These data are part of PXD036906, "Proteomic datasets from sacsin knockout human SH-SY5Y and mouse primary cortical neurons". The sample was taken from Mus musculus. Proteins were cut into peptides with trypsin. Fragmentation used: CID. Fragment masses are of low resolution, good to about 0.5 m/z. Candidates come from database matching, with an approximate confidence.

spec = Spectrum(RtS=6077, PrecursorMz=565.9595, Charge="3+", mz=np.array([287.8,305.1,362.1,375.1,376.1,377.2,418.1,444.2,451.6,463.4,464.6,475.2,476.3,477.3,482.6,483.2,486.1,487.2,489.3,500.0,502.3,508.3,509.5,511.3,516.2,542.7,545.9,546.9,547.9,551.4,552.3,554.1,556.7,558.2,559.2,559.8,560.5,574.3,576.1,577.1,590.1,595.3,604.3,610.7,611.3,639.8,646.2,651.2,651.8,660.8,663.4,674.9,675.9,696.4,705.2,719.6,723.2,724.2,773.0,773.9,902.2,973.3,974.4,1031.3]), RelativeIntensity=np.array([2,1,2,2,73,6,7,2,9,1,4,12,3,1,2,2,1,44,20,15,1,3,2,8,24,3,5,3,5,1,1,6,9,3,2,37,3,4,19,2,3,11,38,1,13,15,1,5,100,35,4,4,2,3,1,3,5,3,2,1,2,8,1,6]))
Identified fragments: {"376.1": "y1", "377.2": "y1 13C", "418.1": "b3", "475.2": "y2 or b4", "482.6": "y7 2+", "511.3": "y8 2+", "559.8": "precursor-H2O 3+", "574.3": "y3", "576.1": "y9 2+", "611.3": "y10 2+ or b12 2+", "639.8": "y11 2+", "651.8": "b13-H2O 2+", "660.8": "b13 2+", "696.4": "y12 2+"}
Leading candidate: (ac)-MMLGAEGGEGFVVK(tmt)
Conf.: very strong
Theoretical neutral mass: 1694.8575 Da | Precursor error: -0.5 ppm | Bond coverage: 7 of 13 | Protein match: Heterogeneous nuclear ribonucleoprotein H (Hnrnph1, O35737) | Taxon: Mus musculus | Measured neutral mass: 1694.857 Da | Residues whose order the peaks leave open: M1-M2, G4-A5, G8-F11